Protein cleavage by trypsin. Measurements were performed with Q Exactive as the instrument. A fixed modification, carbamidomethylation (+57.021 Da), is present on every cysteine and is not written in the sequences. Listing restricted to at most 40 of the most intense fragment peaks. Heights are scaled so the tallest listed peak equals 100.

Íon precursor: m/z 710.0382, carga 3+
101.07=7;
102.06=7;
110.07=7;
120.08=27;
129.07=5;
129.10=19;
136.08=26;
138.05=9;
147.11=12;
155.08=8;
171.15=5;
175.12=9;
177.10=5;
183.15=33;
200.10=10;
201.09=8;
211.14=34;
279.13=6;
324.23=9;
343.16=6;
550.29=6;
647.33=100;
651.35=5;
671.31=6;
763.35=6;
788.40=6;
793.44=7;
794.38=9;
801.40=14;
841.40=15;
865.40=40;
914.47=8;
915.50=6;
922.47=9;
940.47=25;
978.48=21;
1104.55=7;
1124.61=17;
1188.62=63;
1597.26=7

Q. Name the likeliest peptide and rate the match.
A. {"GAAEGLDGLGVPIIAM[+15.9949]PSTTNK": "99%"}

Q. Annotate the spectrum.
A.
ion	m/z
a2	101.07
imm(E)	102.06
b2	129.07
y1-H2O	129.10
y1	147.11
int PI-CO	183.15
b3	200.10
int AE	201.09
int PI	211.14
int PII	324.23
int GLDG	343.16
y5	550.29
y6	647.33
b8	671.31
y7	794.38
b10	841.40
y8	865.40
b11-H2O	922.47
b11	940.47
y9	978.48
y11	1188.62

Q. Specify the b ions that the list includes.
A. b2, b3, b8, b10 and b11.

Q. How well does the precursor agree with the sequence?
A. The calculated m/z comes out at 710.0367, for an error of +2.2 ppm.

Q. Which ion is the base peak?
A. m/z 647.33 is labelled y6, which refers to the last 6 residues (PSTTNK), charge 1+.